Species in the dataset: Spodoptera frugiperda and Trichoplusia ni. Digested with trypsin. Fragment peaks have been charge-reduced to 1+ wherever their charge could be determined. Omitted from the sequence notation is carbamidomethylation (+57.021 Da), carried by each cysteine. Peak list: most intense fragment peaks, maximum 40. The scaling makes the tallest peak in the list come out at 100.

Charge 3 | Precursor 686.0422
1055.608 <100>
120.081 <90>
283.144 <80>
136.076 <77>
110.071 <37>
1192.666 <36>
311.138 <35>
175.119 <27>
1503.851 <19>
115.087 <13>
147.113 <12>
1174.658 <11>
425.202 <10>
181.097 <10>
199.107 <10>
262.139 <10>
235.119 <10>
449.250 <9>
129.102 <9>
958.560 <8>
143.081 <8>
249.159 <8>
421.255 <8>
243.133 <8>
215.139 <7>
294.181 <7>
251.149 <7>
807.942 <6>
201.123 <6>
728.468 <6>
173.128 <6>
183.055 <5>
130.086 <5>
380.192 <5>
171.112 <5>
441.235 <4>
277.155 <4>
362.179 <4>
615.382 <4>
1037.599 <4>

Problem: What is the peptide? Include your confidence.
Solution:
1. FYLEPTIHPTEILVIDR: 99%

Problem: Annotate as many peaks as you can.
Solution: imm(H) = 110.07, imm(F) = 120.08, imm(Y) = 136.08, internal-PT-CO = 171.11, y1 = 175.12, internal-PT-H2O = 181.10, internal-PT = 199.11, internal-TI = 215.14, internal-HP = 235.12, internal-LE = 243.13, internal-YL-CO = 249.16, internal-IH = 251.15, internal-YL = 277.16, a2 = 283.14, b2 = 311.14, internal-LEPT = 441.24, internal-PTIH = 449.25, y5 = 615.38, y6 = 728.47, y14-H2O(2+) = 807.94, y8 = 958.56, y9-H2O = 1037.60, y9 = 1055.61, y10-H2O = 1174.66, y10 = 1192.67, y13 = 1503.85